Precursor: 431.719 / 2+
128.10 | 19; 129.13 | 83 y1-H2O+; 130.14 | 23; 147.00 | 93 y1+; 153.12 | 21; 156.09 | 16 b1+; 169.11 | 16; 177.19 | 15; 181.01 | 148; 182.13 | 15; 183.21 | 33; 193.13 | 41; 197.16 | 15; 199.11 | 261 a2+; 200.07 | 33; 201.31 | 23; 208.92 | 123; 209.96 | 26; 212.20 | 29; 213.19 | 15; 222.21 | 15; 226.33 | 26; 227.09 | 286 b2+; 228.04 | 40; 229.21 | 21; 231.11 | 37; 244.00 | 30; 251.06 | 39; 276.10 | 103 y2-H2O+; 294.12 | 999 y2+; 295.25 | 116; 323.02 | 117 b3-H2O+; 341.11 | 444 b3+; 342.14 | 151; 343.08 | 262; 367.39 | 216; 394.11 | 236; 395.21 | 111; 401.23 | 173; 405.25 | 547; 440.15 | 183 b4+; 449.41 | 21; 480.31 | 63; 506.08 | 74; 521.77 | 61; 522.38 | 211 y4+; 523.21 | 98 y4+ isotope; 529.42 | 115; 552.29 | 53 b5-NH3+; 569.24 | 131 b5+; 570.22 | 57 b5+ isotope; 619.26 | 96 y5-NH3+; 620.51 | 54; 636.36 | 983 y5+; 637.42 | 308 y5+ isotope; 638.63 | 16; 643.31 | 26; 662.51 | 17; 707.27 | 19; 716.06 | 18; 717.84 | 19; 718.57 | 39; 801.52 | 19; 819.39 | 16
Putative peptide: (+26)-EANVEFK
Estimated probability: 90%
Bond coverage: 6 of 6
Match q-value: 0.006
From protein: Large ribosomal subunit protein uL10 (rplJ, P42923)
Location: 47-53

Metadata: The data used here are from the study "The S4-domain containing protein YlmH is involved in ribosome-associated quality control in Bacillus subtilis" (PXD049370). Sample from Bacillus subtilis subsp. subtilis str. 168. The enzyme used for digestion was trypsin. What were the spectra measured on? Q Exactive Plus. Fragment tolerance: 0.5 m/z.